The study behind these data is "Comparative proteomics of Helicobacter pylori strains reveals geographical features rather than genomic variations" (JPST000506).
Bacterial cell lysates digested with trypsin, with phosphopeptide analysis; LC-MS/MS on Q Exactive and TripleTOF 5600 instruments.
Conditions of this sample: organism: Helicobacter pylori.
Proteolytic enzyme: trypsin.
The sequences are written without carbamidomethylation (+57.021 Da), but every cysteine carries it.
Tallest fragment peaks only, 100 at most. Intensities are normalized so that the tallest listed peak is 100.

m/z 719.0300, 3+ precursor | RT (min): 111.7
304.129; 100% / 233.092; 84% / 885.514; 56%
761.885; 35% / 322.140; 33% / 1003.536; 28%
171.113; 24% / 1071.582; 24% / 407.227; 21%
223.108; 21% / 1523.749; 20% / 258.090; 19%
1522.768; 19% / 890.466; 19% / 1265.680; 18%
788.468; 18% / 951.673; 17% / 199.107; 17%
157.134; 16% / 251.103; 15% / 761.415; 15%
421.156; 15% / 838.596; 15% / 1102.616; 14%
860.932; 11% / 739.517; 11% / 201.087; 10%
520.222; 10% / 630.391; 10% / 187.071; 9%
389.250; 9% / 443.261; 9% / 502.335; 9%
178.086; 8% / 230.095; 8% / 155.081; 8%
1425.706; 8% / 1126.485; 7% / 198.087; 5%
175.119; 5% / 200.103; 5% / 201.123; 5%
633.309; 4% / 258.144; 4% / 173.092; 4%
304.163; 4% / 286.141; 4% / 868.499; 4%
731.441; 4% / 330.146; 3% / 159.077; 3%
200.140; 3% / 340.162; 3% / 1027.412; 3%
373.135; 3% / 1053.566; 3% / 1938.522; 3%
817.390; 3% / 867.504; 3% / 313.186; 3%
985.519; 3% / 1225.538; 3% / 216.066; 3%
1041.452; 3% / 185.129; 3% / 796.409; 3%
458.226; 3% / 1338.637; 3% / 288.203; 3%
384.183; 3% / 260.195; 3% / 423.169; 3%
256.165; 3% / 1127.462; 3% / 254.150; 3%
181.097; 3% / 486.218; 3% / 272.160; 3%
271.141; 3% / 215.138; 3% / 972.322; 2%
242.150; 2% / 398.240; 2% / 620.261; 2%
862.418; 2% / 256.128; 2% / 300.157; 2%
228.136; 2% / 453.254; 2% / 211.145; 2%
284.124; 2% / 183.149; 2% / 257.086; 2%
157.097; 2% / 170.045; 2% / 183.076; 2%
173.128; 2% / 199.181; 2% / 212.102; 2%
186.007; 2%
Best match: YSAIPTPCYVLESERLEK
Confidence: 99%
Runners-up: none found
Mass error: +0.7 ppm; Backbone bonds with an ion: 10 of 17; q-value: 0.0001; Precursor neutral mass: 2154.068 Da
Fragment assignments:
AI-28 internal: 157.13
SA internal: 159.08
PT-28 internal: 171.11
PT-18 internal: 181.10
IP-28 internal: 183.15
AI internal: 185.13
PT internal: 199.11
IP internal: 211.15
a2: 223.11
PC-28 internal: 230.10
b2-18: 233.09
b2: 251.10
SAI-18 internal: 254.15
PC internal: 258.09
y2-18: 258.14
SAI internal: 272.16
b3-18: 304.13
b3: 322.14
PCY internal: 421.16
CYV internal: 423.17
PCYV internal: 520.22
PCYVL internal: 633.31
y6: 761.42
y12(2+): 761.89
y14(2+): 860.93
y7: 890.47
y8-18: 985.52
y8: 1003.54
y9: 1102.62
y10: 1265.68
y11: 1425.71
y12: 1522.77